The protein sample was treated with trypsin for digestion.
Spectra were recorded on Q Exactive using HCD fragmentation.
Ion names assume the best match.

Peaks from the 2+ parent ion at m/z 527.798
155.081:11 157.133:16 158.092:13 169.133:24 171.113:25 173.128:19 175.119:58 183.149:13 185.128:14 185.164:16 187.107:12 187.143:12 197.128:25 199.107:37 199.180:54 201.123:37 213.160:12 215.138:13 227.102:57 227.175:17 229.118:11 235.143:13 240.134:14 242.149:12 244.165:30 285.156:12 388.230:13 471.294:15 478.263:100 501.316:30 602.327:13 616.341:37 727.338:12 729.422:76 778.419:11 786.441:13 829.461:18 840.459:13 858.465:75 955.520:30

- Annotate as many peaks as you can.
  175.119 → y1
388.230 → y3
501.316 → y4
616.341 → y5
729.422 → y6
858.465 → y7
955.520 → y8
478.263 → y8 2+
197.128 → b2
158.092 → y1-NH3
840.459 → y7-H2O
169.133 → a2
185.164 → LV-CO internal
199.107 → PE-CO internal
201.123 → LD-CO internal
213.160 → LV internal
227.102 → PE internal
229.118 → LD internal

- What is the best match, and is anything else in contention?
  1. VPELDLVNR [confident]

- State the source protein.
  Ferredoxin-thioredoxin reductase, variable chain-like (LOC104226131, A0A1U7WNS1, Nicotiana sylvestris), residues 103 to 111 (other genes whose proteins hold it: 2).